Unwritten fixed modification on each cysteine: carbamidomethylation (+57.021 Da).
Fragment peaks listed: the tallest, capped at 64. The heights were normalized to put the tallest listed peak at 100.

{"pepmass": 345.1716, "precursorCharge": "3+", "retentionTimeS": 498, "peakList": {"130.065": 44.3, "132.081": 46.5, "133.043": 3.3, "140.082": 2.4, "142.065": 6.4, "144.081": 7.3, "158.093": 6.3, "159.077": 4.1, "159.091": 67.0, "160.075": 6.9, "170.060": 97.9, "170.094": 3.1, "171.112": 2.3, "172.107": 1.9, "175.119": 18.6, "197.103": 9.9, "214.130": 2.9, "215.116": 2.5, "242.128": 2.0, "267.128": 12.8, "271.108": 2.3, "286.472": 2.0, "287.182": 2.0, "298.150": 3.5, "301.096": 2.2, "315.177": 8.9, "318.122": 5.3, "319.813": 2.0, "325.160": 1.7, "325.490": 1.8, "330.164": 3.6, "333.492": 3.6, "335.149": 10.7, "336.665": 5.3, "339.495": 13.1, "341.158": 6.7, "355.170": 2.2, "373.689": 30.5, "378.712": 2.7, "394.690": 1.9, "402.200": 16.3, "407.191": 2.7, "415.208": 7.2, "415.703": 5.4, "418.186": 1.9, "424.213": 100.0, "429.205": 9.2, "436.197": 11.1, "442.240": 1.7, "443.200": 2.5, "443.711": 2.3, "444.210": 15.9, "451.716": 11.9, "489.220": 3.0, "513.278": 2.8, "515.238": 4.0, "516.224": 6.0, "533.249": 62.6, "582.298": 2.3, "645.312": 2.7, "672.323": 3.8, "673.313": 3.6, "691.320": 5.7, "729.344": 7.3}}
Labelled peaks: 133.043: imm C(cam) | 158.093: y1-NH3 | 159.077: int. TG | 159.091: imm W | 175.119: y1 | 214.130: int. GR | 242.128: b4-H2O++ | 267.128: y4++ | 315.177: int. TGR | 318.122: y2-NH3 | 335.149: y2 | 336.665: y5-NH3++ | 339.495: p-NH3+++ | 373.689: y6++ | 415.208: y7-H2O++ | 415.703: y7-NH3++ | 418.186: y3-H2O | 424.213: y7++ | 436.197: y3 | 515.238: y4-H2O | 516.224: y4-NH3 | 533.249: y4 | 672.323: y5-NH3 | 729.344: y6-NH3
Top candidate: WTGRPTCR (99%)
Molecular formula: C43H68N16O12S | Precursor error: +0.6 ppm | Cleavages seen: 6 of 7 | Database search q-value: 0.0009 | Source protein: Complement factor H (CFH, P08603) | Species: Homo sapiens | Measured neutral mass: 1032.493 Da

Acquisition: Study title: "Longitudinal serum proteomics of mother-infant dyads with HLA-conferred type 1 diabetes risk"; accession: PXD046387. Origin (species): Homo sapiens. Enzymatic digestion was performed using trypsin. Which instrument and fragmentation? Q Exactive HF and HCD.